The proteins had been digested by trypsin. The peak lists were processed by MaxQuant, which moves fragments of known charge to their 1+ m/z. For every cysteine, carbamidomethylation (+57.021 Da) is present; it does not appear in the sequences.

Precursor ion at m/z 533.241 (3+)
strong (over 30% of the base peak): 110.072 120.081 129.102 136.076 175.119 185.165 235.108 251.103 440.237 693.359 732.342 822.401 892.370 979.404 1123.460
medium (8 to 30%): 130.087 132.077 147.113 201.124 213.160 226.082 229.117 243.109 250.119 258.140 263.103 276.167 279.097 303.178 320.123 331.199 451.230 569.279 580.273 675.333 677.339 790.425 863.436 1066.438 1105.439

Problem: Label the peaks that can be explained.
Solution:
- immonium H, 110.072
- immonium F, 120.081
- immonium Y, 136.076
- y1, 175.119
- a2, 185.165
- internal ID-28, 201.124
- b2, 213.160
- internal ID, 229.117
- internal DF-28, 235.108
- internal DF, 263.103
- y2, 303.178
- internal DFG, 320.123
- y3, 440.237
- y4, 569.279
- y5, 732.342
- y6, 892.370
- y7, 979.404
- y8, 1066.438
- y9-18, 1105.439
- y9, 1123.460

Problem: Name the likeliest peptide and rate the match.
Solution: VIDFGSSCYEHQR - firm

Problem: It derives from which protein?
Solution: dual-specificity kinase (LOC118280579, A0A9R0DY53, Spodoptera frugiperda), residues 262 to 274 (other genes whose proteins hold it: 2).

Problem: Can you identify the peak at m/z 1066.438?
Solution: The ion at m/z 1066.438 is y8, corresponding to the last 8 residues (SSCYEHQR), charge 1+.

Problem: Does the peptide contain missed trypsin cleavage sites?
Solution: The peptide contains none.

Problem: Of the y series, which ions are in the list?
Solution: y1, y2, y3, y4, y5, y6, y7, y8 and y9.